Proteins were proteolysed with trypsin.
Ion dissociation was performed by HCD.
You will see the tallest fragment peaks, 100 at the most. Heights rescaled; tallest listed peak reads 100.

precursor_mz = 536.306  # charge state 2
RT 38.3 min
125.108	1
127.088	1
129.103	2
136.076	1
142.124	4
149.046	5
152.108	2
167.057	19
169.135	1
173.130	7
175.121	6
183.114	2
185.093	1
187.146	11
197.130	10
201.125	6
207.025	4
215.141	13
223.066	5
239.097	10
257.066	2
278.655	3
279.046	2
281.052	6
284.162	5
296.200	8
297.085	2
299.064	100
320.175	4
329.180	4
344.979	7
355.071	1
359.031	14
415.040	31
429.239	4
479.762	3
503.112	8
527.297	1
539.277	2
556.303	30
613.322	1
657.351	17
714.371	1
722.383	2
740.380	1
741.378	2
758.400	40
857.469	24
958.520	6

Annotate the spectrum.
m/z 175.121: y_1
m/z 556.303: y_4
m/z 278.655: y_4²⁺
m/z 657.351: y_5
m/z 329.180: y_5²⁺
m/z 758.400: y_6
m/z 857.469: y_7
m/z 429.239: y_7²⁺
m/z 958.520: y_8
m/z 479.762: y_8²⁺
m/z 215.141: b_2
m/z 539.277: y_4-NH3
m/z 320.175: y_5-H2O²⁺
m/z 741.378: y_6-NH3
m/z 197.130: b_2-H2O
m/z 296.200: b_3-H2O
m/z 187.146: a_2
m/z 527.297: p-H2O²⁺
m/z 173.130: int. TV-CO
m/z 183.114: int. TV-H2O
m/z 201.125: int. TV

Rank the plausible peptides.
LTVTTPFHR
P(correct): 99%

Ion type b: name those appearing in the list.
b2.

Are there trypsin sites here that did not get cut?
None present.

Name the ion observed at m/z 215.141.
At m/z 215.141 the ion is b_2, which denotes the first 2 residues (LT), charge 1+.

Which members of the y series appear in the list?
y1, y4, y5, y6, y7 and y8.